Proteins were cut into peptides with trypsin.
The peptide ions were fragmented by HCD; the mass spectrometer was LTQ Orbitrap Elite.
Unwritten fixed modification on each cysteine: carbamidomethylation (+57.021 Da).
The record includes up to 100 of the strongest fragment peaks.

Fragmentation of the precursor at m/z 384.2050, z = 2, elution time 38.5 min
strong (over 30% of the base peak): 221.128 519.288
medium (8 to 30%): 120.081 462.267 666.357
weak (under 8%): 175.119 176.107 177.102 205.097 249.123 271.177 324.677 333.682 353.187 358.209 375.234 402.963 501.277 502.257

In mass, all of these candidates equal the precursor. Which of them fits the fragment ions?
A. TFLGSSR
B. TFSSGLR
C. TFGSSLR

TFGSSLR, choice C. Matched ions (b and y): 5 for A, 5 for B and 7 for C.

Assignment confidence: 99%
Peak labels: 175.119 y1, 375.234 y3, 462.267 y4, 519.288 y5, 666.357 y6, 333.682 y6(2+), 249.123 b2, 271.177 y2-17, 358.209 y3-17, 501.277 y5-18, 502.257 y5-17, 324.677 y6-18(2+), 221.128 a2, 177.102 FG-28 internal, 205.097 FG internal, 120.081 Imm-F